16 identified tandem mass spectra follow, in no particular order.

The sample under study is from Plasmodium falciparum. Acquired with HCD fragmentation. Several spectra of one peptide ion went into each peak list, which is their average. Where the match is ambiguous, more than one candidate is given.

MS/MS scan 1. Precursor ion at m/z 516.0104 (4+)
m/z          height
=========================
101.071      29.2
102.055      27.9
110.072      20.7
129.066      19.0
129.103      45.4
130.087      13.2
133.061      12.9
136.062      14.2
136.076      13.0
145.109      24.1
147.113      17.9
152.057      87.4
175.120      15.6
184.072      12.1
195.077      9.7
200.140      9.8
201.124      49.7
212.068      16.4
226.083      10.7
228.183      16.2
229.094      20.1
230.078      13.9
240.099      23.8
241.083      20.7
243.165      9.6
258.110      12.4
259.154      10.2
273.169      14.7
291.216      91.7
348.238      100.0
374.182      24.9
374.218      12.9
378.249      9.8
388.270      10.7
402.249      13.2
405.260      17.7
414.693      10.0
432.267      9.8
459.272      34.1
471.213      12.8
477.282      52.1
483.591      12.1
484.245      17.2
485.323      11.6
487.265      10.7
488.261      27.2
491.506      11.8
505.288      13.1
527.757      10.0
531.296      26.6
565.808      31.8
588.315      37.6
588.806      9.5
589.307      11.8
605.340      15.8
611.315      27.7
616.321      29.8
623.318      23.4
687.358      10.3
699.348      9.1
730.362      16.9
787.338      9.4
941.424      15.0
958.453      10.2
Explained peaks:
* 348.238 = y2
* 291.216 = y1
* 477.282 = y3
* 588.315 = y4-NH3
* 459.272 = y3-H2O
* 616.321 = b4
* 101.071 = immonium Q
* 102.055 = immonium E
* 488.261 = b3
* 145.109 = whole tag
* 730.362 = b5
* 605.340 = y4
* 941.424 = b7-NH3
* 273.169 = b1
* 374.218 = b2
* 958.453 = b7
Sequence: (+144.10)-QTNQNNNLQQEQEGK(+144.10) - very high, 99%

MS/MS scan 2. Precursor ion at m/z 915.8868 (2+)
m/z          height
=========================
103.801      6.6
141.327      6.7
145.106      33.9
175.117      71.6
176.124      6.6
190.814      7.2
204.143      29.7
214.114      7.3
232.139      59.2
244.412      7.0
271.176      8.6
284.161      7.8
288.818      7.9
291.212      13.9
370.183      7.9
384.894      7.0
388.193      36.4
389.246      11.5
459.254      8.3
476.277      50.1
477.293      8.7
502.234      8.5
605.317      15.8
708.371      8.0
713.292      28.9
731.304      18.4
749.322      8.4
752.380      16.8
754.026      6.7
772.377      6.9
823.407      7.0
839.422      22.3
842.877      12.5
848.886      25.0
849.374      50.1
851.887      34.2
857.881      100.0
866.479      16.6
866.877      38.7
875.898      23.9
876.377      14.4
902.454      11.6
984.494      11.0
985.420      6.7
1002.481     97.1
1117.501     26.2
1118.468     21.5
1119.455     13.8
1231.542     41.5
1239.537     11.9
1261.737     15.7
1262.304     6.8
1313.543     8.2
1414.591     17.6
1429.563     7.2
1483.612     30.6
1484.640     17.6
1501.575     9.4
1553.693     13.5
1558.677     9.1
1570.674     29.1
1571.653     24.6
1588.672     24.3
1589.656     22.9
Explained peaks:
* 1002.481 = y8
* 175.117 = y1
* 232.139 = b1
* 476.277 = y4
* 1231.542 = y10
* 866.877 = precursor-H3PO4²⁺
* 388.193 = b3-H3PO4
* 145.106 = whole tag
* 204.143 = a1
* 1117.501 = y9
* 839.422 = y7
* 731.304 = b6-H3PO4
* 1414.591 = y12-H3PO4
* 752.380 = y6
* 605.317 = y5
* 389.246 = y3
* 1558.677 = b13-H3PO4
* 271.176 = y2-NH3
* 502.234 = b4-H3PO4
* 459.254 = y4-NH3
* 176.124 = y1+i
Sequence: (+144.10)-SSS(+79.97)NNDYSFESTIR - high, 85% or (+144.10)-SS(+79.97)SNNDYSFESTIR - very low, 15%
The site of the modification is ambiguous.

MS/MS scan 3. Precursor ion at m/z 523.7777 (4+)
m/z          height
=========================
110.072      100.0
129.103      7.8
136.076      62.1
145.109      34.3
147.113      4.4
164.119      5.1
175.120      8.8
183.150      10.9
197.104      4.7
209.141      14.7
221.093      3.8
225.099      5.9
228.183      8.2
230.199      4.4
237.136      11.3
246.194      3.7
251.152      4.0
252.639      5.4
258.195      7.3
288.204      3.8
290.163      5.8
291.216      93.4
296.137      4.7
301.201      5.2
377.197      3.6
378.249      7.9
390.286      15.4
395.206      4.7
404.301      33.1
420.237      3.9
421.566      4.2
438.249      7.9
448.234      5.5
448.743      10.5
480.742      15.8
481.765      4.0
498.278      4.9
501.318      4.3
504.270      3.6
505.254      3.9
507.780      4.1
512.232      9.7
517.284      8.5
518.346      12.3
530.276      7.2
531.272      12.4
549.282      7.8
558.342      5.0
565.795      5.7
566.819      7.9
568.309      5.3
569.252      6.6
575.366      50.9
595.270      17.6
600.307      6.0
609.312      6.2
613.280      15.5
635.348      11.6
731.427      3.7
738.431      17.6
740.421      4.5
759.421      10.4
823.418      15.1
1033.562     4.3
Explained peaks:
* 110.072 = immonium H
* 291.216 = y1
* 136.076 = immonium Y
* 575.366 = y4
* 145.109 = whole tag
* 404.301 = y2
* 595.270 = b4-H2O
* 738.431 = y5
* 480.742 = b7²⁺
* 613.280 = b4
* 823.418 = b6
* 209.141 = internal-HV-CO
* 518.346 = y3
* 635.348 = y10²⁺
* 237.136 = internal-HV
* 759.421 = b6-CH4SO
* 512.232 = b3
* 517.284 = y8²⁺
* 566.819 = y9²⁺
* 438.249 = y6²⁺
* 549.282 = b4-CH4SO
* 530.276 = b8²⁺
* 609.312 = b10²⁺
* 600.307 = b10-H2O²⁺
* 225.099 = internal-SH
* 565.795 = b9²⁺
* 448.234 = b3-CH4SO
* 558.342 = y4-NH3
* 395.206 = internal-HVAS
* 296.137 = internal-ASH
* 197.104 = internal-SH-CO
* 740.421 = y12²⁺
* 501.318 = y3-NH3
* 1033.562 = y8
* 507.780 = precursor-CH4SO⁴⁺
* 251.152 = internal-LH
* 481.765 = y7²⁺
* 221.093 = internal-GY
Sequence: (+144.10)-M(+15.99)GYTPLHVASHYGNIK(+144.10) - very high, 99%

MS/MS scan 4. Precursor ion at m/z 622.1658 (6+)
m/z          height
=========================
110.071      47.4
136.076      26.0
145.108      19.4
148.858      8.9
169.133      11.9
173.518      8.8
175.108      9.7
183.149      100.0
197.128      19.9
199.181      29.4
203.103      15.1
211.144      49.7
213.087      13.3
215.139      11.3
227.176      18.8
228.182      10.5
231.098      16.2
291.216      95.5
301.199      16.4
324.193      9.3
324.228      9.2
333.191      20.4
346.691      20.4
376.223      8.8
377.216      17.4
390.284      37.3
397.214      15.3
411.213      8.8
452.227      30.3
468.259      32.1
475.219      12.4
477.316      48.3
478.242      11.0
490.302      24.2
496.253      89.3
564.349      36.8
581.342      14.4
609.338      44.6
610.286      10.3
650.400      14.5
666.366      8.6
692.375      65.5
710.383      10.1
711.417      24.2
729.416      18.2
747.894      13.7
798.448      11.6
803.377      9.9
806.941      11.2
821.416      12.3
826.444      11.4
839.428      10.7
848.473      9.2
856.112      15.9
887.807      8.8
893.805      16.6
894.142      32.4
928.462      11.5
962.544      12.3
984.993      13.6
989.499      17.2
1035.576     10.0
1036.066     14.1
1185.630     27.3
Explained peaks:
* 183.149 = internal-PI-CO
* 291.216 = y1
* 496.253 = b3
* 692.375 = b5-H2O
* 211.144 = internal-PI
* 477.316 = y3
* 110.071 = immonium H
* 609.338 = b4
* 390.284 = y2
* 564.349 = y4
* 894.142 = y20³⁺+i
* 468.259 = a3
* 199.181 = internal-IL-CO
* 1185.630 = y9
* 136.076 = immonium Y
* 711.417 = y5
* 333.191 = b2
* 197.128 = internal-PV
* 145.108 = whole tag
* 227.176 = internal-IL
* 729.416 = y10²⁺
* 989.499 = y7
* 893.805 = y20³⁺
* 231.098 = internal-TE
* 856.112 = y19³⁺
* 203.103 = internal-TE-CO
* 581.342 = a4
* 1036.066 = y15²⁺+i
* 213.087 = internal-TE-H2O
* 475.219 = internal-PVYD
* 821.416 = b6-H2O
* 169.133 = internal-PV-CO
* 826.444 = y6
* 215.139 = internal-LT
* 478.242 = b3-H2O
* 839.428 = b6
* 710.383 = b5
* 1035.576 = y15²⁺
* 848.473 = y12²⁺
* 324.228 = internal-PIL
Sequence: (+144.10)-STYLTEPILTEEHFNLTHK(+144.10)PVYDFSSVK(+144.10) - very high, 99%

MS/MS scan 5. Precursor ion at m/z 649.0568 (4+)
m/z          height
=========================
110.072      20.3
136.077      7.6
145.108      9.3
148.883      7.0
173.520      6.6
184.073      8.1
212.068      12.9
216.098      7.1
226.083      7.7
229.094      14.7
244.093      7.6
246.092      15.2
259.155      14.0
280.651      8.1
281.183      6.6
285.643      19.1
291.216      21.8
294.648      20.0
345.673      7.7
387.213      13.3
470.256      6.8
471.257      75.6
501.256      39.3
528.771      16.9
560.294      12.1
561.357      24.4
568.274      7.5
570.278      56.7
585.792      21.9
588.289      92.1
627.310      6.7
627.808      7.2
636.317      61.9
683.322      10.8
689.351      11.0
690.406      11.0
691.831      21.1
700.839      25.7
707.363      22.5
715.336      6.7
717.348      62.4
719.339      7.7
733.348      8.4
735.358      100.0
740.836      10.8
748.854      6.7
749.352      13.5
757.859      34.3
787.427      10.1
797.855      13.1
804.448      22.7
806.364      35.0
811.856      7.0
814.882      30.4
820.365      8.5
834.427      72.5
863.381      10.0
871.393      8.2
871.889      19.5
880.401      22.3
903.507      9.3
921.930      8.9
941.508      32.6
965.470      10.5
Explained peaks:
* 735.358 = b5
* 588.289 = b4
* 471.257 = y6²⁺
* 834.427 = b6
* 717.348 = b5-H2O
* 636.317 = y9²⁺
* 570.278 = b4-H2O
* 501.256 = b3
* 806.364 = y12-NH3²⁺
* 757.859 = y11²⁺
* 941.508 = y6
* 814.882 = y12²⁺
* 700.839 = y10²⁺
* 561.357 = y3
* 804.448 = y5
* 707.363 = a5
* 880.401 = y13²⁺
* 585.792 = y8²⁺
* 291.216 = y1
* 691.831 = y10-H2O²⁺
* 110.072 = immonium H
* 871.889 = y13-NH3²⁺
* 528.771 = y7²⁺
* 246.092 = internal-MN
* 229.094 = internal-NN
* 259.155 = b1
* 749.352 = y11-NH3²⁺
* 387.213 = b2
* 560.294 = a4
* 690.406 = y4
* 965.470 = b7
* 787.427 = y5-NH3
* 145.108 = whole tag
* 871.393 = y13-H2O²⁺
* 226.083 = internal-NE-H2O
* 244.093 = internal-NE
* 627.808 = y9-NH3²⁺
* 216.098 = internal-TN
* 748.854 = y11-H2O²⁺
* 627.310 = y9-H2O²⁺
* 281.183 = y3²⁺
Sequence: (+144.10)-NQNSFVMNNETNDHNENRK(+144.10) - very high, 99%

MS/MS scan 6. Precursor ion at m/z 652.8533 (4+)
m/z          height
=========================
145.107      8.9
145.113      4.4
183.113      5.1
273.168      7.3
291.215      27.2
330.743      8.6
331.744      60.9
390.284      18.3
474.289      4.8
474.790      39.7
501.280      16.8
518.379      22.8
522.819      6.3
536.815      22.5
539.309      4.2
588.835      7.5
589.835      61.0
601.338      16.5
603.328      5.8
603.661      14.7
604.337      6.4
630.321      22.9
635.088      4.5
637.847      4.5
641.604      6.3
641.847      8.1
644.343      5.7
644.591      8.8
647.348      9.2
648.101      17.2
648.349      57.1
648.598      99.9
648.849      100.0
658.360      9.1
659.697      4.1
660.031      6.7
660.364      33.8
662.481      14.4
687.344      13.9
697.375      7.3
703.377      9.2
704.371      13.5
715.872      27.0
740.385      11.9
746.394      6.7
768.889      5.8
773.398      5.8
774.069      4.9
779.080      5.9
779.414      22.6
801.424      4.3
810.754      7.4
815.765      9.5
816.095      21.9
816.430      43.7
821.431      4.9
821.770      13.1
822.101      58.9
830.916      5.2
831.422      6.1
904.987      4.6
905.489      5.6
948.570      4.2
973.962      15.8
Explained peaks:
* 648.849 = precursor-NH3⁴⁺+i
* 648.598 = precursor-NH3⁴⁺
* 589.835 = y8²⁺
* 331.744 = y3²⁺
* 648.349 = precursor-H2O⁴⁺
* 474.790 = y6²⁺
* 660.364 = y14³⁺
* 291.215 = y1
* 715.872 = b10²⁺
* 630.321 = b4
* 779.414 = y17³⁺
* 536.815 = b7²⁺
* 390.284 = y2
* 501.280 = b3
* 601.338 = b8²⁺
* 973.962 = b15²⁺
* 603.661 = y12³⁺
* 662.481 = y3
* 687.344 = b5
* 704.371 = y10²⁺
* 647.348 = y9²⁺
* 703.377 = y15³⁺
* 658.360 = b9²⁺
* 145.107 = whole tag
* 273.168 = b1
* 746.394 = y16³⁺
* 831.422 = b12²⁺+i
* 768.889 = y11²⁺
* 773.398 = b17³⁺
* 905.489 = y12²⁺+i
* 830.916 = b12²⁺
* 904.987 = y12²⁺
* 948.570 = y6
* 539.309 = y7²⁺
Sequence: (+144.10)-QVEEGIK(+144.10)ENDTEGNDK(+144.10)VK(+144.10) - very high, 99%

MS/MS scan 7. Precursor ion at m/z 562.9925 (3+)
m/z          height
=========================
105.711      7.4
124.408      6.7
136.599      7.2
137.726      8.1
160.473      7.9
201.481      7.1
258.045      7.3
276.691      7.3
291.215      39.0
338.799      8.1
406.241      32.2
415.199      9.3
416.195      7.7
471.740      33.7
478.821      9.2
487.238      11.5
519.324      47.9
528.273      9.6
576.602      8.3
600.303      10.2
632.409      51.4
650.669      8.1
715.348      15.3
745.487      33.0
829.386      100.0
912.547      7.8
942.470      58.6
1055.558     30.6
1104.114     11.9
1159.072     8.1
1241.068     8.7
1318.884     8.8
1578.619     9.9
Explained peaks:
* 829.386 = b6
* 942.470 = b7
* 632.409 = y4
* 519.324 = y3
* 291.215 = y1
* 745.487 = y5
* 406.241 = y2
* 1055.558 = b8
* 715.348 = b5
* 487.238 = b3
Sequence: (+144.10)-NNNIDNILLLDK(+144.10) - very high, 99%

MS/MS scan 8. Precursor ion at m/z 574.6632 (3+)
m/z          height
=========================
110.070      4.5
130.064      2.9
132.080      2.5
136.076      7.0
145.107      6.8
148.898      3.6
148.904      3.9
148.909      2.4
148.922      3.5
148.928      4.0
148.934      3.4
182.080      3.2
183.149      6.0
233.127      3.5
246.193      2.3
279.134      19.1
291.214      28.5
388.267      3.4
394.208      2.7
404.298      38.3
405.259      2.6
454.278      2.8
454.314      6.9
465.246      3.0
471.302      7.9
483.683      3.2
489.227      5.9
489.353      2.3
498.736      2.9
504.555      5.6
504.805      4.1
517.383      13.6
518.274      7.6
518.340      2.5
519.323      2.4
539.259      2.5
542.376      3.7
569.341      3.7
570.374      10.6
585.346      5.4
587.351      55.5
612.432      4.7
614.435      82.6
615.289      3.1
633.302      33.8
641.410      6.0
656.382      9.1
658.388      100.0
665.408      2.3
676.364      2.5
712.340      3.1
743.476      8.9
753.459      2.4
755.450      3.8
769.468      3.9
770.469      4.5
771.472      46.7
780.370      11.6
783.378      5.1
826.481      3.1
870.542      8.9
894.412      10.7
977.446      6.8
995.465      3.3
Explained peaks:
* 614.435 = y4
* 404.298 = y2
* 633.302 = b4
* 291.214 = y1
* 517.383 = y3
* 780.370 = b5
* 894.412 = b6
* 518.274 = b3
* 977.446 = b7-H2O
* 145.107 = whole tag
* 995.465 = b7
* 615.289 = b4-H2O
Sequence: (+144.10)-MLEDFNTLPLIK(+144.10) - very high, 99%

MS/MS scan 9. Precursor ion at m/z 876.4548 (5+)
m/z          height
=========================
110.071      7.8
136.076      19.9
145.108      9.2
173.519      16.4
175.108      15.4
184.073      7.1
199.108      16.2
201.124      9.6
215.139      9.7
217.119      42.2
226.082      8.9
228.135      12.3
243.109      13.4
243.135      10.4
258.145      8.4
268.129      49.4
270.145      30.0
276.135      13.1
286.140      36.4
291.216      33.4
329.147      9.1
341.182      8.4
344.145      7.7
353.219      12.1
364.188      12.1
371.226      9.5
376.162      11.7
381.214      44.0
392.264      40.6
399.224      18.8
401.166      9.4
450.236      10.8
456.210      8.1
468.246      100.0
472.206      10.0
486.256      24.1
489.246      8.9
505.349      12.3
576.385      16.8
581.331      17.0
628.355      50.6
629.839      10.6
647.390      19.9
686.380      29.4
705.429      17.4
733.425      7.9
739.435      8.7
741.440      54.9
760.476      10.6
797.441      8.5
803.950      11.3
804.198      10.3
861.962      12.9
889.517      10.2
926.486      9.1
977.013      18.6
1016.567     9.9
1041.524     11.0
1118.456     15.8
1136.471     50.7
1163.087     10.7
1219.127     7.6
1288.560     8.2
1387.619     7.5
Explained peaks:
* 741.440 = b5
* 628.355 = b4
* 392.264 = y2
* 291.216 = y1
* 977.013 = y14²⁺
* 705.429 = y5
* 576.385 = y4
* 861.962 = y12²⁺
* 505.349 = y3
* 353.219 = y5²⁺
* 1041.524 = y15²⁺
* 472.206 = internal-LEND
* 1016.567 = b7
* 145.108 = whole tag
* 329.147 = internal-NDV
* 926.486 = y13²⁺
* 797.441 = y11²⁺
* 1219.127 = y18²⁺
Sequence: (+144.10)-NIQQIFQQNILENDVLNQETEEEMEK(+144.10)QVEAITK(+144.10) - high, 90%

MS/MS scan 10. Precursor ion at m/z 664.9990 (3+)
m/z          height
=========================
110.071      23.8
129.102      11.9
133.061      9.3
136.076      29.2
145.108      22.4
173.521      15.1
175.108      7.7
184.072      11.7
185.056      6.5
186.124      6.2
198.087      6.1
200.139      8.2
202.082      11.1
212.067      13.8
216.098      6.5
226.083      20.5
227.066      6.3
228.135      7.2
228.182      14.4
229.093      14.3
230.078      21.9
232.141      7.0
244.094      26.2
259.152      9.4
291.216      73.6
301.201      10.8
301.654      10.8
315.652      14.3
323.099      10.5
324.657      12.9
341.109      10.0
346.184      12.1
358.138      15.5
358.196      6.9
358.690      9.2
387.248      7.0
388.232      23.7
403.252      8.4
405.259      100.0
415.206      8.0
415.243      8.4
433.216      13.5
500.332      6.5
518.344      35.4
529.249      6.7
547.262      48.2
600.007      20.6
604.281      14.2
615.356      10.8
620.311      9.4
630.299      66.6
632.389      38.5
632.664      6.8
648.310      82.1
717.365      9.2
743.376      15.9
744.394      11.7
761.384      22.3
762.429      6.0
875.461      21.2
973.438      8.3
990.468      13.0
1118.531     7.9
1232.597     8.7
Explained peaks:
* 405.259 = y2
* 648.310 = b5
* 291.216 = y1
* 630.299 = b5-H2O
* 547.262 = b4
* 632.389 = y4
* 518.344 = y3
* 244.094 = internal-DQ
* 388.232 = y2-NH3
* 145.108 = whole tag
* 761.384 = b6
* 230.078 = internal-ND
* 743.376 = b6-H2O
* 358.138 = internal-NDQ
* 433.216 = b3
* 990.468 = b8
* 346.184 = b2
* 184.072 = internal-NS-H2O
* 202.082 = internal-NS
* 615.356 = y4-NH3
* 620.311 = a5
* 1232.597 = b10
* 973.438 = b8-NH3
* 200.139 = internal-IN-CO
* 415.206 = b3-H2O
* 1118.531 = b9
* 228.135 = internal-IN
* 232.141 = b1
* 387.248 = y2-H2O
* 529.249 = b4-H2O
* 500.332 = y3-H2O
* 216.098 = internal-NT
* 198.087 = internal-NT-H2O
Sequence: (+144.10)-SNSNTINDQNENINK(+144.10) - very high, 99%

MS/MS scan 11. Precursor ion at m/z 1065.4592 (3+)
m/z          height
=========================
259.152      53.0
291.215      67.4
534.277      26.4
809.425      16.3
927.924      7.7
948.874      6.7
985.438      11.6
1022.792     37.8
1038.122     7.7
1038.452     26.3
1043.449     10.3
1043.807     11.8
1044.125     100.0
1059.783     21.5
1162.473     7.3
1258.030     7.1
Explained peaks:
* 1044.125 = precursor-CH4SO³⁺
* 291.215 = y1
* 259.152 = b1
* 534.277 = b3
* 1059.783 = precursor-NH3³⁺
* 809.425 = y5
* 985.438 = y15²⁺
* 927.924 = y14²⁺
* 948.874 = b15²⁺
Sequence: (+144.10)-NFQM(+15.99)NAEDDDNNRGDINM(+15.99)DQFNEK(+144.10) - high, 90%

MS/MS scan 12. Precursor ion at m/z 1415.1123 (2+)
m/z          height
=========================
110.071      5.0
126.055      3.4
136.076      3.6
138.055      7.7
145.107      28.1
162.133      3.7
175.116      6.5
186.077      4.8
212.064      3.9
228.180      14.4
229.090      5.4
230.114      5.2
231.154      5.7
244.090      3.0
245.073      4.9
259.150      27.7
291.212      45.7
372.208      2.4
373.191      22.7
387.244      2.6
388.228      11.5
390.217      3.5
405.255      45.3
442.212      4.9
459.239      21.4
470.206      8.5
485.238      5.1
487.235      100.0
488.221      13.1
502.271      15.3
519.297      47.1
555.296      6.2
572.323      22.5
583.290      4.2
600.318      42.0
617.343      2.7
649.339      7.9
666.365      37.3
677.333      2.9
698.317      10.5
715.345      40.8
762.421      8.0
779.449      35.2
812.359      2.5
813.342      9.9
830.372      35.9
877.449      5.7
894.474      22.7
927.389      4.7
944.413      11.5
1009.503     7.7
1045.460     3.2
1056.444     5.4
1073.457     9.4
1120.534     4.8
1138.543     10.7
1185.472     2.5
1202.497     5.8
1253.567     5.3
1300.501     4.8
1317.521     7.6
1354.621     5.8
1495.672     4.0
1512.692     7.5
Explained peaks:
* 487.235 = b3
* 519.297 = y3
* 291.212 = y1
* 405.255 = y2
* 600.318 = b4
* 715.345 = b5
* 666.365 = y4
* 830.372 = b6
* 779.449 = y5
* 145.107 = whole tag
* 259.150 = b1
* 894.474 = y6
* 373.191 = b2
* 572.323 = a4
* 459.239 = a3
* 502.271 = y3-NH3
* 388.228 = y2-NH3
* 944.413 = b7
* 1138.543 = y8
* 698.317 = b5-NH3
* 813.342 = b6-NH3
* 1073.457 = b8
* 470.206 = b3-NH3
* 762.421 = y5-NH3
* 649.339 = y4-NH3
* 1009.503 = y7
* 1317.521 = b10
* 1512.692 = y12
* 1202.497 = b9
* 1354.621 = y10
* 231.154 = a1
* 877.449 = y6-NH3
* 229.090 = internal-NN
* 1253.567 = y9
* 245.073 = internal-ED
* 1300.501 = b10-NH3
* 1120.534 = y8-H2O
* 927.389 = b7-NH3
* 583.290 = b4-NH3
* 1045.460 = a8
* 244.090 = internal-NE
* 387.244 = y2-H2O
* 1185.472 = b9-NH3
* 812.359 = b6-H2O
Sequence: (+144.10)-NNNIDDNEEDGTTDEDDLFNNK(+144.10) - very high, 99%

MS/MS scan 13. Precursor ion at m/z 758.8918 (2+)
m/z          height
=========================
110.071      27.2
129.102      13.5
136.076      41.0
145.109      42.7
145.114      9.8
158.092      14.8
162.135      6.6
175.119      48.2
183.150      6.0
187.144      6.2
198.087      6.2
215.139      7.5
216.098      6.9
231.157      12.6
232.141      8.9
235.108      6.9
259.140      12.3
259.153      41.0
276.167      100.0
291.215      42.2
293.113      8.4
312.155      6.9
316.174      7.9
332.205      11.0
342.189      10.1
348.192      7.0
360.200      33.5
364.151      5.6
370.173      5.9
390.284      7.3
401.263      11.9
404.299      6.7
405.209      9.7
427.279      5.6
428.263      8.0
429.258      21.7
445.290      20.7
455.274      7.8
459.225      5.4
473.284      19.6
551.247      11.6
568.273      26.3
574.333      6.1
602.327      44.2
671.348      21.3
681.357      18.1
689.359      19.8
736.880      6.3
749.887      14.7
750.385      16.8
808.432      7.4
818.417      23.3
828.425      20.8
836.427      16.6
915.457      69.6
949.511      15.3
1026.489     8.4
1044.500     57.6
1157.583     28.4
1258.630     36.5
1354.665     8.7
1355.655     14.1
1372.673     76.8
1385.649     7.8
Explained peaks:
* 276.167 = y2
* 915.457 = y7
* 1044.500 = y8
* 175.119 = y1
* 602.327 = b4
* 145.109 = whole tag
* 259.153 = b1
* 136.076 = immonium Y
* 1258.630 = y10
* 360.200 = b2
* 1157.583 = y9
* 568.273 = y4
* 818.417 = b6-H2O
* 671.348 = b5-H2O
* 828.425 = y6
* 445.290 = a3
* 689.359 = b5
* 473.284 = b3
* 681.357 = y5
* 750.385 = precursor-NH3²⁺
* 836.427 = b6
* 949.511 = b7
* 158.092 = y1-NH3
* 749.887 = precursor-H2O²⁺
* 231.157 = a1
* 259.140 = y2-NH3
* 551.247 = y4-NH3
* 332.205 = a2
* 342.189 = b2-H2O
* 405.209 = y3
* 293.113 = internal-YE
* 1026.489 = y8-H2O
* 455.274 = b3-H2O
* 215.139 = internal-TL
* 808.432 = a6
* 348.192 = internal-SFI
* 235.108 = internal-SF
* 187.144 = internal-TL-CO
* 574.333 = a4
* 364.151 = internal-ESF
Sequence: (+144.10)-NTLESFIYETR - very high, 99%

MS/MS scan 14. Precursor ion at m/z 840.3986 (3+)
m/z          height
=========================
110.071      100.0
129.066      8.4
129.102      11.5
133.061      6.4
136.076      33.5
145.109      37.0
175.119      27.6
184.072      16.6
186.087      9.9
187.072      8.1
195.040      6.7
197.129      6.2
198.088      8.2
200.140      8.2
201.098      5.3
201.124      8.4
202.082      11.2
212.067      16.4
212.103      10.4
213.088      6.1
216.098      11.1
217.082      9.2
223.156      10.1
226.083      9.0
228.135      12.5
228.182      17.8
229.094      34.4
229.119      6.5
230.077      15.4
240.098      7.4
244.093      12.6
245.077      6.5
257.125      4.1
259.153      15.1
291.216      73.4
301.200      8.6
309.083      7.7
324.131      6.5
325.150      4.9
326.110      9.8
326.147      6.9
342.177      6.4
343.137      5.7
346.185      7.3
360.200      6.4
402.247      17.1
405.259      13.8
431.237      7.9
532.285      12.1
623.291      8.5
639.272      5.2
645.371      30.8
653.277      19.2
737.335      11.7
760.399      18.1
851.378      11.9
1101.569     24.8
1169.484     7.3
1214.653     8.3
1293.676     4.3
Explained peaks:
* 110.071 = immonium H
* 145.109 = whole tag
* 136.076 = immonium Y
* 645.371 = y6
* 175.119 = y1
* 1101.569 = y10
* 653.277 = b10²⁺
* 760.399 = y7
* 259.153 = b1
* 532.285 = y5
* 851.378 = b6
* 737.335 = b5
* 623.291 = b4
* 1214.653 = y11
* 431.237 = y4
* 346.185 = b2
* 324.131 = internal-GEH
* 360.200 = y3
* 342.177 = internal-INN
* 343.137 = internal-NNN
* 257.125 = internal-AGQ
Sequence: (+144.10)-NSYNNNMGEHINNIDITAGQR - very high, 99%

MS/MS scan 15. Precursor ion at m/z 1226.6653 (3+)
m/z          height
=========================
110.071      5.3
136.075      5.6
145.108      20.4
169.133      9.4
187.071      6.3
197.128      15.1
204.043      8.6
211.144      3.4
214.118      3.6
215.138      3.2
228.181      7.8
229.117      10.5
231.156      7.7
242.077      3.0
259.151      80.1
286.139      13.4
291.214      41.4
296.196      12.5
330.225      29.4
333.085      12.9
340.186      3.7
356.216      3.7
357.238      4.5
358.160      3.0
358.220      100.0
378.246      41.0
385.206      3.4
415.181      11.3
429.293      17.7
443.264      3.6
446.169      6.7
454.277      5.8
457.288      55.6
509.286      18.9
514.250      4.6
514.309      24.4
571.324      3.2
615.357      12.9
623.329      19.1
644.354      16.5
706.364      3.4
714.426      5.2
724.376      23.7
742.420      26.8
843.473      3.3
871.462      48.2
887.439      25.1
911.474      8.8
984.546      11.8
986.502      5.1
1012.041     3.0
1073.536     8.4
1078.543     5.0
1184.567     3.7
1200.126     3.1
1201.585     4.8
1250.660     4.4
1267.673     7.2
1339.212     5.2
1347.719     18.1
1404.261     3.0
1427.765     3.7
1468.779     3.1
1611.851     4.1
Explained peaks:
* 358.220 = b2
* 259.151 = b1
* 457.288 = b3
* 871.462 = b7
* 291.214 = y1
* 378.246 = y2
* 330.225 = a2
* 742.420 = b6
* 887.439 = y6
* 514.309 = b4
* 724.376 = y5
* 145.108 = whole tag
* 623.329 = y4
* 509.286 = y3
* 1347.719 = y22²⁺
* 429.293 = a3
* 197.128 = internal-PV
* 286.139 = internal-VGE
* 296.196 = internal-PVV
* 984.546 = b8
* 415.181 = internal-GEVE
* 229.117 = internal-EV
* 169.133 = internal-PV-CO
* 1073.536 = y8
* 231.156 = a1
* 187.071 = internal-GE
* 136.075 = immonium Y
* 714.426 = a6
* 1339.212 = y22-NH3²⁺
* 986.502 = y7
* 1184.567 = y9-NH3
* 340.186 = internal-EIP
* 1427.765 = y11
* 443.264 = internal-PVVF
* 385.206 = internal-VVGE
* 706.364 = y5-H2O
* 211.144 = internal-IP
* 843.473 = a7
* 571.324 = internal-PVVFQ
* 1200.126 = y19²⁺
* 1468.779 = y24²⁺
* 358.160 = internal-EVE
* 1012.041 = y16²⁺
* 1404.261 = y23²⁺
Sequence: (+144.10)-NVVGEVEIPVVFQTPIRNDLIQSVYTNMSK(+144.10) - very high, 99%

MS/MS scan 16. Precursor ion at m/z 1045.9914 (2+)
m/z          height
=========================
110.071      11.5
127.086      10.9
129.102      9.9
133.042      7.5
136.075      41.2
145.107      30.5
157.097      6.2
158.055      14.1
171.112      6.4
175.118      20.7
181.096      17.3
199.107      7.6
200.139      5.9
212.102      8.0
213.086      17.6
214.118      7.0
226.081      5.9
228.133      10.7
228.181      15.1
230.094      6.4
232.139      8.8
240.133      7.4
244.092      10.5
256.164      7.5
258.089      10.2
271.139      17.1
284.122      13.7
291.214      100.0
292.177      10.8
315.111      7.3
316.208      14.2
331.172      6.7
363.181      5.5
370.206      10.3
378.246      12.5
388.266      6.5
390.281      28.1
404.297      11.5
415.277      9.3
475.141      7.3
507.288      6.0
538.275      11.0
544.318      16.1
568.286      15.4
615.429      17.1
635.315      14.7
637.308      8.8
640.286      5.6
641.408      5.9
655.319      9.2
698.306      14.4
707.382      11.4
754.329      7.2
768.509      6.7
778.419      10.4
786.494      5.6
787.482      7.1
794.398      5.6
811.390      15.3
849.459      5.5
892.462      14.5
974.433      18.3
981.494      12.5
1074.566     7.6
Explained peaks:
* 136.075 = immonium Y
* 145.107 = whole tag
* 175.118 = y1
* 635.315 = y5
* 232.139 = b1
* 754.329 = b5
* 640.286 = b4
* 363.181 = b2
Sequence: (+144.10)-SMYNNLNVFNDMLSER - high, 90%